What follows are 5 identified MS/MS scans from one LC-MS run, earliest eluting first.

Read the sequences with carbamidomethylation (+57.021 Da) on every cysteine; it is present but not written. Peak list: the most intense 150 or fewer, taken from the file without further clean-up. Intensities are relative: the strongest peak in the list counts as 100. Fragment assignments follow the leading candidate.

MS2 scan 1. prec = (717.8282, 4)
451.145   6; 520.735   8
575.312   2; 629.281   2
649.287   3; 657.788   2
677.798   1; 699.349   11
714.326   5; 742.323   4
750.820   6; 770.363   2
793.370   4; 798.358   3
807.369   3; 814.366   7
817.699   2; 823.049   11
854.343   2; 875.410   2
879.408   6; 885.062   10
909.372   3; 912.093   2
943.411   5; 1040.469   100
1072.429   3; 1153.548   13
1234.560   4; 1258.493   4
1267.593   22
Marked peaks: 699.349 [y5+]; 814.366 [y6+ +D]; 943.411 [y7+ +E]; 1040.469 [y8+ +P]; 520.735 [y8++]; 1153.548 [y9+ +L]; 1267.593 [y10+ +N]; 770.363 [y20+++]; 823.049 [y22+++ +GT]; 885.062 [y23+++ +W]
Assignment: TNWGTSGPHDAGEYKNLPEDTEFFR
Estimated confidence: 90%
Runners-up: n/a

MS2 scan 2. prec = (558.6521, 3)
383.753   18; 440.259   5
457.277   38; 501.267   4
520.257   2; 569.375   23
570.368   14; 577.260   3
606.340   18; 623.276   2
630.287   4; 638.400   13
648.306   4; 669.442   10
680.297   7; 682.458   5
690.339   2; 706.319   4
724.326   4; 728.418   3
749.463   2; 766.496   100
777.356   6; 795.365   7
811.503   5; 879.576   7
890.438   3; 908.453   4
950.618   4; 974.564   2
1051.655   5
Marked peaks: 570.368 [y5+]; 669.442 [y6+ +V]; 766.496 [y7+ +P]; 383.753 [y7++]; 879.576 [y8+ +I]; 950.618 [y9+ +A]; 1051.655 [y10+ +T]; 728.418 [y13++ +FEQ]; 623.276 [b5+]; 724.326 [b6+ +T]; 795.365 [b7+ +A]; 908.453 [b8+ +I]; 440.259 [y4-NH3+]; 749.463 [y7-NH3+]; 706.319 [b6-H2O+]; 777.356 [b7-H2O+]; 890.438 [b8-H2O+]
Assignment: FAFEQTAIPVIPGRK
Estimated confidence: 99%
Runners-up: n/a

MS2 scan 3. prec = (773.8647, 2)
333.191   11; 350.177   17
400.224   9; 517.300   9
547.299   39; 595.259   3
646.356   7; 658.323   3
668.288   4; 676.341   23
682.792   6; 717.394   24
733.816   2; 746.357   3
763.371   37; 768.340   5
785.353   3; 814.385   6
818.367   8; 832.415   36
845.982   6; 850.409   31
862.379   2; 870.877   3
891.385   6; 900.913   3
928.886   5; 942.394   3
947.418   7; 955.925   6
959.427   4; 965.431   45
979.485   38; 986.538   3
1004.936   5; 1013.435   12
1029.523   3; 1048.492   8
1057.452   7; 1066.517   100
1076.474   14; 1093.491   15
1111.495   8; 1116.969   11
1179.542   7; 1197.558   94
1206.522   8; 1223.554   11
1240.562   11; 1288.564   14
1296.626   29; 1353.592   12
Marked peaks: 646.356 [y5+]; 717.394 [y6+ +A]; 832.415 [y7+ +D]; 979.485 [y8+ +F]; 1066.517 [y9+ +S]; 1197.558 [y10+ +M]; 1296.626 [y11+ +V]; 350.177 [b3+ +SYV]; 1048.492 [y9-H2O+]; 1179.542 [y10-H2O+]
Assignment: SYVMSFDAETLQR
Estimated confidence: 99%
Runners-up: n/a

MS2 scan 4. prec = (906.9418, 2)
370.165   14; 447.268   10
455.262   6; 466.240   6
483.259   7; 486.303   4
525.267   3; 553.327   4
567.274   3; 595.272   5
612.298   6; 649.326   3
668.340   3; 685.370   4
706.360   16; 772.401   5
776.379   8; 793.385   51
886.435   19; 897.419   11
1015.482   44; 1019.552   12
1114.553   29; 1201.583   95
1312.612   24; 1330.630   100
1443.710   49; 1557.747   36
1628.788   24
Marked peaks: 685.370 [y5+]; 772.401 [y6+ +S]; 886.435 [y7+ +N]; 1015.482 [y8+ +E]; 1114.553 [y9+ +V]; 1201.583 [y10+ +S]; 1330.630 [y11+ +E]; 1443.710 [y12+ +L]; 1557.747 [y13+ +N]; 1628.788 [y14+ +A]; 370.165 [b4+]; 483.259 [b5+ +L]; 612.298 [b6+ +E]; 668.340 [y5-NH3+]; 1312.612 [y11-H2O+]; 595.272 [b6-NH3+]; 455.262 [a5+]; 525.267 [internal PANLE]
Assignment: SPANLESVENSSFYLR
Estimated confidence: 99%
Runners-up: n/a

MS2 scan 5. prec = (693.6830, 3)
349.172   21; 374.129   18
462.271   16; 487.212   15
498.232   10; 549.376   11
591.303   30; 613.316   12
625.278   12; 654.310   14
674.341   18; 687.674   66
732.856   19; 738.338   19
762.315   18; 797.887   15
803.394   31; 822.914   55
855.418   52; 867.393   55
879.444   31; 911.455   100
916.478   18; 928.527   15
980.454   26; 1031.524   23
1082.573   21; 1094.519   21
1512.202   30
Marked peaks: 462.271 [y4+]; 591.303 [y5+ +E]; 738.338 [y6+ +M(ox)]; 867.393 [y7+ +E]; 980.454 [y8+ +I]; 1094.519 [y9+ +N]; 911.455 [y15++]; 803.394 [y7-CH4SO+]; 916.478 [y8-CH4SO+]; 687.674 [prec-H2O+++]
Assignment: EKLDEELKNIEM(ox)EISSR
Estimated confidence: 90%
Runners-up: n/a

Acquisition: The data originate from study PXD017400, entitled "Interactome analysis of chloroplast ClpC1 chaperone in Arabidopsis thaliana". The sample under study is from Arabidopsis thaliana. The proteins had been digested by trypsin. Tandem mass spectra were obtained on Q Exactive.